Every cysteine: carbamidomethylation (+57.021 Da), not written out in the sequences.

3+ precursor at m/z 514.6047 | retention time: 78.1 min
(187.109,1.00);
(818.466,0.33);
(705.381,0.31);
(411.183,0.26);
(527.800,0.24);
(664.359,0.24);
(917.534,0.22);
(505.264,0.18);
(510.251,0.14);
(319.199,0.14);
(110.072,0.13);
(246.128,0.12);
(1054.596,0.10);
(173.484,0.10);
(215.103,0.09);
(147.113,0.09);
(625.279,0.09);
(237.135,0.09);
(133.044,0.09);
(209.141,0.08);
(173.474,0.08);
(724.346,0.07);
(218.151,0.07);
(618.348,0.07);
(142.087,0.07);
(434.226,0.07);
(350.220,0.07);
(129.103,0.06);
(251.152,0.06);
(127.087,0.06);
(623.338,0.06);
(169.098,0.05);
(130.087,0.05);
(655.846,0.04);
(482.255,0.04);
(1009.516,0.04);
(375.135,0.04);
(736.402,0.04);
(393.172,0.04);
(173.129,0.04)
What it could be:
1) DVCIHVISLADTAK (confidence 99%)
Modifications: only the fixed ones; Theoretical neutral mass: 1540.7919 Da; Intensity explained: 86%; Backbone bonds with an ion: 12 of 13; From protein: OmpA family protein (DVU_1422, Q72C62); Order taken from the database: D1-V2
Assigned peaks: 110.07 (imm(H)), 129.10 (y1-H2O), 130.09 (y1-NH3), 133.04 (imm(C(cam))), 147.11 (y1), 187.11 (a2), 209.14 (internal HV-CO), 215.10 (b2), 218.15 (y2), 237.14 (internal HV), 251.15 (internal IH), 319.20 (y3), 350.22 (internal IHV), 375.14 (b3), 411.18 (internal CIH), 434.23 (y4), 505.26 (y5), 510.25 (internal VCIH), 527.80 (y10^2), 618.35 (y6), 625.28 (b5), 655.85 (y12-NH3^2), 664.36 (y12^2), 705.38 (y7), 724.35 (b6), 818.47 (y8), 917.53 (y9), 1054.60 (y10)

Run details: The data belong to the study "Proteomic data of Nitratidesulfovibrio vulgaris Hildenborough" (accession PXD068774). The sample originates from Nitratidesulfovibrio vulgaris str. Hildenborough. Conditions of this sample: strain: Hildenborough DSM 644; material: whole cell pellet; treatment: no sulfamethoxazole; dose: 0 µM; medium: hydrogen, acetate, sulfate; time: day 31, late stationary phase; extract: tryptic digest of crude extract. Digestion of the proteins employed trypsin. Setup: Orbitrap Fusion, HCD.